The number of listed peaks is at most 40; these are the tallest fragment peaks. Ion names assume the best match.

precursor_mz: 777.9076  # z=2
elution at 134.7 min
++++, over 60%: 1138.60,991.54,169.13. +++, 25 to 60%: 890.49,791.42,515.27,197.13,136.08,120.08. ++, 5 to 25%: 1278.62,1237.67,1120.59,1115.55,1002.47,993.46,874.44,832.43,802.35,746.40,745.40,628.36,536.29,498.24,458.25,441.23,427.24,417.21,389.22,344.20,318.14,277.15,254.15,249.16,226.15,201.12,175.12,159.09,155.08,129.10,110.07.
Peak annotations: immonium F = 120.08; immonium Y = 136.08; internal GP = 155.08; immonium W = 159.09; internal PV-CO = 169.13; y1+ = 175.12; internal PV = 197.13; internal TV = 201.12; internal YL-CO = 249.16; internal GPV = 254.15; internal YL = 277.15; b3+ = 318.14; internal PVF = 344.20; a4+ = 389.22; b4+ = 417.21; y3-NH3+ = 441.23; y3+ = 458.25; y4-NH3+ = 498.24; y4+ = 515.27; y5+ = 628.36; y6+ = 791.42; y7+ = 890.49; y8+ = 991.54; y9-H2O+ = 1120.59; y9+ = 1138.60; y10+ = 1237.67
Proposed peptides:
1) YGPVFTVYLGPWR (99%)
Modifications: none; Calculated monoisotopic mass: 1553.8031 Da; Error: -1.6 ppm; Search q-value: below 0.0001; From protein: Cytochrome P450 2S1 (Cyp2s1, Q9DBX6); Residues: 65-77; Neutral mass: 1553.801 Da

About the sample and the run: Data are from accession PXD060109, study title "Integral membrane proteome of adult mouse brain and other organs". The sample comes from Mus musculus. Recorded for this sample: genotype: wild type; material: bladder; extract: integral membrane fraction (carbonate-extracted); time: adult. Enzymatic digestion was performed using trypsin.